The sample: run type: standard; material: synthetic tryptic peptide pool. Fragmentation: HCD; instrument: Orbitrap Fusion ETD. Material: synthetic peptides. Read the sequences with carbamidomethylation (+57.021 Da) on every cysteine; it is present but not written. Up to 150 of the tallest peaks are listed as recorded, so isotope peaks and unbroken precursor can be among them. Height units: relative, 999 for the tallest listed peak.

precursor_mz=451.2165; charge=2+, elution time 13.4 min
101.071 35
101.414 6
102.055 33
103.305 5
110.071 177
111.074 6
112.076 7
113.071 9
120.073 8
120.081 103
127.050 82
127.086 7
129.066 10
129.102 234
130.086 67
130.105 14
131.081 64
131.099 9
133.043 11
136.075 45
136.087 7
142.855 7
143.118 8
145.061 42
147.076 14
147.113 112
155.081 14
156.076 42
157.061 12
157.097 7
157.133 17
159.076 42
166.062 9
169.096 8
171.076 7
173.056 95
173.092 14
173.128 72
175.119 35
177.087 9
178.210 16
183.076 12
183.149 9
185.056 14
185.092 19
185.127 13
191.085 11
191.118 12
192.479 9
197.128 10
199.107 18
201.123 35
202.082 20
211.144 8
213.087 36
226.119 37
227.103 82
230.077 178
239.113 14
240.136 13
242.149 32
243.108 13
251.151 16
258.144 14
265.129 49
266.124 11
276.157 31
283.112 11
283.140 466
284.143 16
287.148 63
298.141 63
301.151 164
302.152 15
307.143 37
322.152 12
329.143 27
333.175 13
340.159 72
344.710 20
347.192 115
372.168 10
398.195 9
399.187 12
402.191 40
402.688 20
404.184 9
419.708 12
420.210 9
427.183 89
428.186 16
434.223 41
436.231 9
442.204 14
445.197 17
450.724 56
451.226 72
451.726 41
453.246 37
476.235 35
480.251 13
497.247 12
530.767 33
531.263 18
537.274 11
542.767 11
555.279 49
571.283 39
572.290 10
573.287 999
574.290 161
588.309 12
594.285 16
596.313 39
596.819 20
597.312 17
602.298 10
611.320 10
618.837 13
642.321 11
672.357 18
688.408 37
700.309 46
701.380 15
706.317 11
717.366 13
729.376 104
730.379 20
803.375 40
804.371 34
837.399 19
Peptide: GDGVPEAEK, 0.99
Precursor error: -0.5 ppm
Share of listed intensity explained: 48%
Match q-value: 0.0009
Termini: one end was not made by the enzyme
Marked peaks: y1 (147.113) | y2 (276.157) | y3 (347.192) | y4 (476.235) | y5 (573.287) | y5 2+ (287.148) | y6 (672.357) | y7 (729.376) | b2 (173.056) | b3 (230.077) | b4 (329.143) | y1-H2O (129.102) | y1-NH3 (130.086) | y2-H2O (258.144) | y5-H2O (555.279) | a2 (145.061) | a3 (202.082) | a4 (301.151) | PEA internal (298.141) | PEAE internal (427.183) | imm E (102.055) | y1-H2O iso1 (130.105) | a4 iso1 (302.152) | PEAE internal iso1 (428.186) | y5 iso1 (574.290) | y7 iso1 (730.379)